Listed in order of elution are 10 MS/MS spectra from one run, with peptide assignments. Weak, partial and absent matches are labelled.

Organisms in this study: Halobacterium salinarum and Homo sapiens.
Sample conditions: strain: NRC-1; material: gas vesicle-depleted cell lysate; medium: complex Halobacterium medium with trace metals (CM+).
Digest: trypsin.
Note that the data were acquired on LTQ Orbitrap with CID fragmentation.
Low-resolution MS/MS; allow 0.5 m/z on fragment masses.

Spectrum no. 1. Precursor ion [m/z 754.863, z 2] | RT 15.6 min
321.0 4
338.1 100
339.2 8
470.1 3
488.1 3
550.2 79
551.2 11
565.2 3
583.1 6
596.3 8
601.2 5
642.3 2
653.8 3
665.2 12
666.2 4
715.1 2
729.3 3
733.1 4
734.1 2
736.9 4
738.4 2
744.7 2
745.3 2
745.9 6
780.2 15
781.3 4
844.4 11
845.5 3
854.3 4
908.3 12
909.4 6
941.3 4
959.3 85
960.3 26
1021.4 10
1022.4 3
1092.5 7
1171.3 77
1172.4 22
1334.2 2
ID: TTDVALKDDPDYR
How sure: 0.99
Identified fragments: 338.1 [y2+]; 550.2 [y4+]; 665.2 [y5+]; 780.2 [y6+]; 908.3 [y7+]; 1021.4 [y8+]; 1092.5 [y9+]; 596.3 [y10++]; 653.8 [y11++]; 488.1 [b5+]; 601.2 [b6+]; 729.3 [b7+]; 844.4 [b8+]; 959.3 [b9+]; 1171.3 [b11+]; 321.0 [y2-NH3+]; 470.1 [b5-H2O+]; 583.1 [b6-H2O+]; 941.3 [b9-H2O+]; 745.9 [precursor-H2O++]; 551.2 [y4+ isotope]; 666.2 [y5+ isotope]; 781.3 [y6+ isotope]; 845.5 [b8+ isotope]; 909.4 [y7+ isotope]; 960.3 [b9+ isotope]; 1022.4 [y8+ isotope]; 1172.4 [b11+ isotope]

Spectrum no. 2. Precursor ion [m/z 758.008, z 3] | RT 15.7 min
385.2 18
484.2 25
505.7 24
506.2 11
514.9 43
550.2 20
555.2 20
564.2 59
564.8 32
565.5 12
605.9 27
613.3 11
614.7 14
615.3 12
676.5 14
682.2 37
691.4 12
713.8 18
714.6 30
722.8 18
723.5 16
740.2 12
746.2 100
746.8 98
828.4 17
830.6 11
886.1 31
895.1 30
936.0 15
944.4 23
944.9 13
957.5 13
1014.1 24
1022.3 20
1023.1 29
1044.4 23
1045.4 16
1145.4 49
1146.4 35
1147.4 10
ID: not identified

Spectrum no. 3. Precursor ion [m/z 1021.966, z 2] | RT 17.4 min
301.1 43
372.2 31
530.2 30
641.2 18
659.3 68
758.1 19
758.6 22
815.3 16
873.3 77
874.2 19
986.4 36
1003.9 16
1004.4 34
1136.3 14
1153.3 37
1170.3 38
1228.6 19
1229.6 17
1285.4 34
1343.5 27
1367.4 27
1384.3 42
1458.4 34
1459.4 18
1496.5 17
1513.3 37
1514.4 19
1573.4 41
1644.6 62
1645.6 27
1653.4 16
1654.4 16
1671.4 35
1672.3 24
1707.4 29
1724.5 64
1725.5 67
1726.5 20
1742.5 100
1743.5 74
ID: NGQVADDDNQIDVEGTAPGK
How sure: 0.99
Identified fragments: 301.1 [y3+]; 372.2 [y4+]; 530.2 [y6+]; 659.3 [y7+]; 758.1 [y8+]; 873.3 [y9+]; 986.4 [y10+]; 1228.6 [y12+]; 1343.5 [y13+]; 1458.4 [y14+]; 1573.4 [y15+]; 1644.6 [y16+]; 815.3 [b8+]; 1170.3 [b11+]; 1285.4 [b12+]; 1384.3 [b13+]; 1513.3 [b14+]; 1671.4 [b16+]; 1742.5 [b17+]; 641.2 [y7-H2O+]; 1153.3 [b11-NH3+]; 1367.4 [b13-NH3+]; 1496.5 [b14-NH3+]; 1653.4 [b16-H2O+]; 874.2 [y9+ isotope]; 1229.6 [y12+ isotope]; 1459.4 [y14+ isotope]; 1514.4 [b14+ isotope]; 1645.6 [y16+ isotope]; 1654.4 [b16-H2O+ isotope]; 1672.3 [b16+ isotope]

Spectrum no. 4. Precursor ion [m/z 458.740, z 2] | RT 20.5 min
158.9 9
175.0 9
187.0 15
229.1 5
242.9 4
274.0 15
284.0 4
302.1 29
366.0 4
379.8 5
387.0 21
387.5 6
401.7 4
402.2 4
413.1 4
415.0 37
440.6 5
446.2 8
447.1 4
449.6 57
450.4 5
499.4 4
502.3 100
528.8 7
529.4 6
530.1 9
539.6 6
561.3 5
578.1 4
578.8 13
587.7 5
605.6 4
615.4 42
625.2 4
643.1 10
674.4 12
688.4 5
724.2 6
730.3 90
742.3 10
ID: DADIDIVR
How sure: 0.99
Identified fragments: 175.0 [y1+]; 387.0 [y3+]; 502.3 [y4+]; 615.4 [y5+]; 730.3 [y6+]; 187.0 [b2+]; 302.1 [b3+]; 415.0 [b4+]; 530.1 [b5+]; 643.1 [b6+]; 742.3 [b7+]; 284.0 [b3-H2O+]; 625.2 [b6-H2O+]; 724.2 [b7-H2O+]; 158.9 [a2+]; 274.0 [a3+ or y2+]; 449.6 [precursor-H2O++]

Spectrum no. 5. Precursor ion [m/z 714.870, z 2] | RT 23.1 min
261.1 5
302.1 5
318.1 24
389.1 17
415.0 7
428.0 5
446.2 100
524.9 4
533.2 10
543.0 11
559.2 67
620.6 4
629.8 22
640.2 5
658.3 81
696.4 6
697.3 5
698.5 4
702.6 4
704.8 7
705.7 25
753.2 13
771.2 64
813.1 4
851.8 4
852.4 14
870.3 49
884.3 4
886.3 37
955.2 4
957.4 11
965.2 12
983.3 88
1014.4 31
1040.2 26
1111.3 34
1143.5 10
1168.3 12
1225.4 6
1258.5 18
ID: AVDEGADIVIGAGGGK
How sure: 0.99
Identified fragments: 261.1 [y3+]; 318.1 [y4+]; 389.1 [y5+]; 446.2 [y6+]; 559.2 [y7+]; 658.3 [y8+]; 886.3 [y10+]; 957.4 [y11+]; 1014.4 [y12+]; 1143.5 [y13+]; 1258.5 [y14+]; 629.8 [y14++]; 415.0 [b4+]; 543.0 [b6+]; 870.3 [b9+]; 983.3 [b10+]; 1040.2 [b11+]; 1111.3 [b12+]; 1168.3 [b13+]; 1225.4 [b14+]; 428.0 [y6-H2O+]; 620.6 [y14-H2O++]; 524.9 [b6-H2O+]; 753.2 [b8-H2O+]; 852.4 [b9-H2O+]; 965.2 [b10-H2O+]; 771.2 [y9+ or b8+]; 705.7 [precursor-H2O++]

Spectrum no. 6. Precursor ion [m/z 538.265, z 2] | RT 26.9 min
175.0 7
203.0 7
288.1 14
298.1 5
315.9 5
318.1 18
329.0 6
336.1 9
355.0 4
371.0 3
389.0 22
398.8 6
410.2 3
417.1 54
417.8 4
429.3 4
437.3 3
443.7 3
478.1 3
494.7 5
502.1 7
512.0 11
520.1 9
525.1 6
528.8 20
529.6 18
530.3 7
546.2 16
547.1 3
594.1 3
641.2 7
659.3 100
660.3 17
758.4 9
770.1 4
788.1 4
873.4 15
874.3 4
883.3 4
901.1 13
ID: SDDVLEEIR
How sure: 0.99
Identified fragments: 288.1 [y2+]; 546.2 [y4+]; 659.3 [y5+]; 758.4 [y6+]; 873.4 [y7+]; 437.3 [y7++]; 494.7 [y8++]; 203.0 [b2+]; 318.1 [b3+]; 417.1 [b4+]; 530.3 [b5+]; 883.3 [b8-H2O+]; 502.1 [a5+]; 547.1 [y4+ isotope]; 660.3 [y5+ isotope]; 874.3 [y7+ isotope]

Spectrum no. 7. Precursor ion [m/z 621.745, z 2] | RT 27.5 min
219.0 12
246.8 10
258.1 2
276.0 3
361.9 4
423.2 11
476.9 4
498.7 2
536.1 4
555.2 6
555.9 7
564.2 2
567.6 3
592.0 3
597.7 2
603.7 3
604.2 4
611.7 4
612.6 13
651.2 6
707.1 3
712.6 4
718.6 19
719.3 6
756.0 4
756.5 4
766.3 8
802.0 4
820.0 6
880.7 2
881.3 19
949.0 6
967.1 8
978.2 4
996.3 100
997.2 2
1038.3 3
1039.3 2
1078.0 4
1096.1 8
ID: DMDDDDLFEK
How sure: 0.99
Identified fragments: 276.0 [y2+]; 423.2 [y3+]; 536.1 [y4+]; 651.2 [y5+]; 766.3 [y6+]; 881.3 [y7+]; 996.3 [y8+]; 246.8 [b2+]; 361.9 [b3+]; 476.9 [b4+]; 592.0 [b5+]; 707.1 [b6+]; 820.0 [b7+]; 967.1 [b8+]; 1096.1 [b9+]; 258.1 [y2-H2O+]; 978.2 [y8-H2O+]; 802.0 [b7-H2O+]; 219.0 [a2+]; 612.6 [precursor-H2O++]; 997.2 [y8+ isotope]

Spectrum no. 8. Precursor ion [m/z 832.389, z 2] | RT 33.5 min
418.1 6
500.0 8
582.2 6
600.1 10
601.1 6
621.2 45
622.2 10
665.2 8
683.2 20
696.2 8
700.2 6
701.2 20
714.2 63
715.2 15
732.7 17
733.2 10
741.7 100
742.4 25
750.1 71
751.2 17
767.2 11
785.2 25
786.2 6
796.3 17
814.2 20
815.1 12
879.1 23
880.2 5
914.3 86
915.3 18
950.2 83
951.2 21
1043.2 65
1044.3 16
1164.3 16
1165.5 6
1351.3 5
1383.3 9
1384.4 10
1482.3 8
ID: AELGETLAEEPDQVY
How sure: 0.99
Identified fragments: 621.2 [y5+]; 750.1 [y6+]; 879.1 [y7+]; 950.2 [y8+]; 1164.3 [y10+]; 500.0 [b5+]; 601.1 [b6+]; 714.2 [b7+]; 785.2 [b8+]; 914.3 [b9+]; 1043.2 [b10+]; 1482.3 [b14+]; 696.2 [b7-H2O+]; 767.2 [b8-H2O+]; 622.2 [y5+ isotope]; 715.2 [b7+ isotope]; 751.2 [y6+ isotope]; 786.2 [b8+ isotope]; 880.2 [y7+ isotope]; 915.3 [b9+ isotope]; 951.2 [y8+ isotope]; 1044.3 [b10+ isotope]; 1165.5 [y10+ isotope]

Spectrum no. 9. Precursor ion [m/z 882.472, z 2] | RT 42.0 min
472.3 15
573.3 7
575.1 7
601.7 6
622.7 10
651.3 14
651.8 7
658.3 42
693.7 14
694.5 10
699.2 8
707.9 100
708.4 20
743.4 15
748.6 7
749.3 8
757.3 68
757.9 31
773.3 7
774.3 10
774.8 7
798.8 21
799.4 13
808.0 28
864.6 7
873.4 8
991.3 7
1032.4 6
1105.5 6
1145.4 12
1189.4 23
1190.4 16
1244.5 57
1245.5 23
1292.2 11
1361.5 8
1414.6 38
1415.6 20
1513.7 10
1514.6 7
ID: VPIVNDEQHLVGLVTM
How sure: 0.75
Identified fragments: 1032.4 [b9+]; 1145.4 [b10+]; 573.3 [b10++]; 1244.5 [b11+]; 622.7 [b11++]; 651.3 [b12++]; 1414.6 [b13+]; 707.9 [b13++]; 1513.7 [b14+]; 757.3 [b14++]; 808.0 [b15++]; 749.3 [b7-H2O+]; 873.4 [precursor-H2O++]; 1245.5 [b11+ isotope]; 1415.6 [b13+ isotope]; 1514.6 [b14+ isotope]

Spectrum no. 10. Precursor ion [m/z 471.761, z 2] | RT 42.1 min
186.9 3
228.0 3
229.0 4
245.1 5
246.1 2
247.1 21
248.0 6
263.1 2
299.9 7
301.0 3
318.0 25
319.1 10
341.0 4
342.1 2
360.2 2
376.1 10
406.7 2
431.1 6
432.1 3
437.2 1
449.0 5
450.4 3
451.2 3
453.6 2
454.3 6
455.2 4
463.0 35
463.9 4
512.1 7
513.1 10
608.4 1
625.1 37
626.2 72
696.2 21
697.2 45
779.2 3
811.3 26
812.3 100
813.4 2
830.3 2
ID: VPSDLIADL
How sure: 0.98
Identified fragments: 247.1 [y2+]; 318.0 [y3+]; 431.1 [y4+]; 512.1 [b5+]; 625.1 [b6+]; 696.2 [b7+]; 811.3 [b8+]; 229.0 [y2-H2O+]; 299.9 [y3-H2O+]; 463.0 [precursor-H2O++]